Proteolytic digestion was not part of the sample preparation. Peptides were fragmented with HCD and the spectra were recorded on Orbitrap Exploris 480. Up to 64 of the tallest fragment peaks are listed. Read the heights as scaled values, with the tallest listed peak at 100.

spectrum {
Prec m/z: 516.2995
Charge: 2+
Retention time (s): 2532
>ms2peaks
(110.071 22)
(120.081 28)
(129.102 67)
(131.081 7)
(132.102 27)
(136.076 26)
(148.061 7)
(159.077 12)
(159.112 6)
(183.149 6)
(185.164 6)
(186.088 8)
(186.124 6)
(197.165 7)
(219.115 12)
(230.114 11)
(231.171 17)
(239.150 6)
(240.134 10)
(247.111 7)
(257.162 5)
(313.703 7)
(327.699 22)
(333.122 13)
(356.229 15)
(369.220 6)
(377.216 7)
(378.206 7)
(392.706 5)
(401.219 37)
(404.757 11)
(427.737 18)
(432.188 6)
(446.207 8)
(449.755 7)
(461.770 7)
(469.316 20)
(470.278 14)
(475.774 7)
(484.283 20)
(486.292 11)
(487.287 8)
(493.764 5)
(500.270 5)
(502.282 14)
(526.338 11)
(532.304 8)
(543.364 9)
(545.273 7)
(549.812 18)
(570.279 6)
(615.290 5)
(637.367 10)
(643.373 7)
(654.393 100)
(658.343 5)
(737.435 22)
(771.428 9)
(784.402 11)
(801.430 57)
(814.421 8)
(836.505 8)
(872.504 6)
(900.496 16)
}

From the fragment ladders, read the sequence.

For the precursor at m/z 516.2995 in charge state 2+, the neutral mass is 1030.584 Da.

y series, reading in from the C-terminus, initial value water plus a proton (19.018):
y1 132.102: +113.084 = L/I
y2 231.171: +99.069 = V
y3 378.206: +147.035 = M(+15.99)
From the last y ion up to MH+: 653.39 = a stretch that the mass alone does not identify

b ladder (N-terminus first), start = proton (1.007):
b2 257.162: +256.155 = a gap that could be K + Q
b3 356.229: +99.067 = V
b4 469.316: +113.087 = L/I
b5 526.338: +57.022 = G
b6 654.393: +128.055 = Q
b7 801.430: +147.037 = M(+15.99)
b8 900.496: +99.066 = V
Last b ion to whole peptide (MH+, less water): 113.09 = L/I

Sequence with mass gaps: [gap 256.155]VLGQM(+15.99)VL. Each L may be isoleucine.

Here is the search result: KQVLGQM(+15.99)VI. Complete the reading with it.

- KQ: calculated 256.154, observed 256.155
Peptide mass: 1030.585 Da (calculated).

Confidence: 0.99
Fragment assignments: y1 = 132.10, int. GQ = 186.09, int. M(+15.99)V-CO = 219.12, y2 = 231.17, b2-H2O = 239.15, b2-NH3 = 240.13, int. M(+15.99)V = 247.11, b2 = 257.16, b6++ = 327.70, int. GQM(+15.99) = 333.12, b3 = 356.23, y3 = 378.21, b7-NH3++ = 392.71, b7++ = 401.22, int. GQM(+15.99)V = 432.19, int. LGQM(+15.99) = 446.21, b4 = 469.32, b5 = 526.34, b6-NH3 = 637.37, b6 = 654.39, b7-CH4SO = 737.44, b7-NH3 = 784.40, b7 = 801.43, b8-CH4SO = 836.51, a8 = 872.50, b8 = 900.50